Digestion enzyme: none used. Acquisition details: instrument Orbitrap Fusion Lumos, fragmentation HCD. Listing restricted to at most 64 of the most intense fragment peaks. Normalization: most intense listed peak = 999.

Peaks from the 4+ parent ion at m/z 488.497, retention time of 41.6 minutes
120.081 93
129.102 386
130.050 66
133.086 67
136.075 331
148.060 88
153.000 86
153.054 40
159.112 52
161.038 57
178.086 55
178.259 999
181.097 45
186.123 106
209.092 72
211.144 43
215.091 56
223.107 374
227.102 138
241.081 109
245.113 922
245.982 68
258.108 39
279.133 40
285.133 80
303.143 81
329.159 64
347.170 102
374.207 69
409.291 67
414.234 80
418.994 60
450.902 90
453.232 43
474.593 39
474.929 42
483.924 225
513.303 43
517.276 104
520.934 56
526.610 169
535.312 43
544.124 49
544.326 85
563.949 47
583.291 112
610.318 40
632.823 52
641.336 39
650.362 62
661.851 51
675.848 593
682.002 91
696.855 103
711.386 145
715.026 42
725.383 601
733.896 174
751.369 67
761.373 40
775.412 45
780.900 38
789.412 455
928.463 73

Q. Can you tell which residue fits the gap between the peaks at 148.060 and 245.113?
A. Taking the difference yields 97.053, in agreement with proline (P), residue mass 97.053.

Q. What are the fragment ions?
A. y1 = 148.060 | y2 = 245.113 | b2 = 186.123 | b4 = 414.234 | b5 = 513.303 | b6 = 650.362 | b12²⁺ = 675.848 | b12³⁺ = 450.902 | b13²⁺ = 725.383 | b13³⁺ = 483.924 | b14²⁺ = 789.412 | b14³⁺ = 526.610 | y1-H2O = 130.050 | y2-H2O = 227.102 | b14-NH3²⁺ = 780.900 | internal QE = 258.108

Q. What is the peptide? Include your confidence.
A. GKIDVHWTRAGEVQEPE 0.99